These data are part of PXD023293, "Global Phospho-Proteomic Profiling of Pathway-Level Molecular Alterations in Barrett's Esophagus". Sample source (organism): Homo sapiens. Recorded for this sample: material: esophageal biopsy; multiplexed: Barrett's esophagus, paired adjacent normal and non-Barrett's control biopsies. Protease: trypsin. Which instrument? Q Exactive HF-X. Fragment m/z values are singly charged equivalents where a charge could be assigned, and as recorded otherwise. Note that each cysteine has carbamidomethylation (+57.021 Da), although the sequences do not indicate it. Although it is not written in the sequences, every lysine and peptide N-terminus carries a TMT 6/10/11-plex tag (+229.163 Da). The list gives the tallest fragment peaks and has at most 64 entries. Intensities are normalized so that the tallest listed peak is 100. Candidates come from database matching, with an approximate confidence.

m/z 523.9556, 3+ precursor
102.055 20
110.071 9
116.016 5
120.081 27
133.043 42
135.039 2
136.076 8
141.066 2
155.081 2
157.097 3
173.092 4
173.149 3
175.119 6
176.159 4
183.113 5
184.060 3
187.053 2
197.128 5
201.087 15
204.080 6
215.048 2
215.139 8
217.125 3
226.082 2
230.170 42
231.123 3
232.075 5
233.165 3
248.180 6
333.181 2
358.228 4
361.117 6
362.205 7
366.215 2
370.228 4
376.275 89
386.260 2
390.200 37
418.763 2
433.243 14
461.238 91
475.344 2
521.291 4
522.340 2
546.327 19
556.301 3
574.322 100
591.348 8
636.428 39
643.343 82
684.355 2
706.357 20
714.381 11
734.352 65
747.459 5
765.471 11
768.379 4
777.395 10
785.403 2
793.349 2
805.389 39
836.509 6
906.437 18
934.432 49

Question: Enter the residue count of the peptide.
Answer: It contains 9 residues.

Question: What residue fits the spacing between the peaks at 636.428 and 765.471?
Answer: Measured gap 129.043 versus residue mass 129.043: a match to glutamate (E).

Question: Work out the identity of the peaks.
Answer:
m/z 376.275: y1
m/z 636.428: y3
m/z 765.471: y4
m/z 836.509: y5
m/z 390.200: b1
m/z 461.238: b2
m/z 574.322: b3
m/z 734.352: b4
m/z 805.389: b5
m/z 934.432: b6
m/z 747.459: y4-18
m/z 362.205: a1
m/z 433.243: a2
m/z 546.327: a3
m/z 706.357: a4
m/z 777.395: a5
m/z 906.437: a6
m/z 173.092: int AE-28
m/z 201.087: int AE
m/z 204.080: int CA-28
m/z 232.075: int CA
m/z 361.117: int CAE
m/z 102.055: imm. E
m/z 120.081: imm. F
m/z 133.043: imm. C(cam)
m/z 230.170: whole tag

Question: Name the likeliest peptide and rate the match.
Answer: CALCAEIFK
Assignment confidence: high
Alternative assignments: n/a